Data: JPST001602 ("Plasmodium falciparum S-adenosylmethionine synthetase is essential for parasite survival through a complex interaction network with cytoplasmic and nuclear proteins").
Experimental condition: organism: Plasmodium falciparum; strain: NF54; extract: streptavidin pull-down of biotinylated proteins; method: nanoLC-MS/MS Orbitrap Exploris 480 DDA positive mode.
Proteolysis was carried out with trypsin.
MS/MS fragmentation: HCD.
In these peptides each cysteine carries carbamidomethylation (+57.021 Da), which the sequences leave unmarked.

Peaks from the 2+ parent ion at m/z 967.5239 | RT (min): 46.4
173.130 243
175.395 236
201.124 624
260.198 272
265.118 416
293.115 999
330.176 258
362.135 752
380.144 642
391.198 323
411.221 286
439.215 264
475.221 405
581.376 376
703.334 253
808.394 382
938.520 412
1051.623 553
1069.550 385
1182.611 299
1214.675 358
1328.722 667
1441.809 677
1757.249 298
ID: YESILNYIDEIHAILK (secure, 99%)
PTMs: none
Molecular formula: C90H140N20O27
Calculated monoisotopic mass: 1933.0197 Da
Error: +7.0 ppm
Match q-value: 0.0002
Order not shown by the fragments: Y1-E2, D9-I11, H12-I14, L15-K16
Labelled peaks: SI-CO internal at 173.130, SI internal at 201.124, y2 at 260.198, a2 at 265.118, b2 at 293.115, b3-H2O at 362.135, b3 at 380.144, LNY internal at 391.198, b4-H2O at 475.221, y5 at 581.376, b6-NH3 at 703.334, y8 at 938.520, y9 at 1051.623, y10 at 1214.675, y11 at 1328.722, y12 at 1441.809